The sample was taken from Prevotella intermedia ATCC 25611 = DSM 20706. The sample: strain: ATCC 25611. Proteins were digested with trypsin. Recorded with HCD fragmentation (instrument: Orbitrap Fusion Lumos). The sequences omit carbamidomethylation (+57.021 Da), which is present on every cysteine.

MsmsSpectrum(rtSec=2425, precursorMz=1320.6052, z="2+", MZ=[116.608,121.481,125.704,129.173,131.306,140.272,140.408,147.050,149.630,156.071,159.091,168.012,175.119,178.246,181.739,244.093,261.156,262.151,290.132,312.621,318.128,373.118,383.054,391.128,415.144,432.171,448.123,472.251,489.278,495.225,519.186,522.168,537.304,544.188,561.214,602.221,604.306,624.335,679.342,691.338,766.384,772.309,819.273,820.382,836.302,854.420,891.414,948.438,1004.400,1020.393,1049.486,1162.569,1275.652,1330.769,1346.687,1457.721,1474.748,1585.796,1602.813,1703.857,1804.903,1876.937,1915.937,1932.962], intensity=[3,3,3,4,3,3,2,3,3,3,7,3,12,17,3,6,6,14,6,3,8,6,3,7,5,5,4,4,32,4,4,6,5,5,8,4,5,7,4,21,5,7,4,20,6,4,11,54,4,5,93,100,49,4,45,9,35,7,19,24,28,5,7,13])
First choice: WMNEM(ox)GATTQQAIITGAESDNISR
Probability: 0.50
Next best: WMNEM(ox)GATTQQAIITGAESDNLSR, probability 0.50
The sequence fits with Ile and with Leu.
Observed mass: 2639.196 Da
Fragment assignments (top candidate):
ion	m/z
y1	175.119
y2	262.151
y4	489.278
y5	604.306
y6	691.338
y7	820.382
y8	891.414
y9	948.438
y10	1049.486
y11	1162.569
y12	1275.652
y13	1346.687
y14	1474.748
y15	1602.813
y16	1703.857
y17	1804.903
y19	1932.962
b2	318.128
b3	432.171
b4	561.214
b7	836.302
y4-17	472.251
y14-17	1457.721
y15-17	1585.796
y19-17	1915.937
b3-17	415.144
b4-17	544.188
b7-64	772.309
b7-17	819.273
b9-18	1020.393
a2	290.132
NE internal	244.093
NEM(ox)-18 internal	373.118
NEM(ox) internal	391.128
MNEM(ox) internal	522.168
imm W	159.091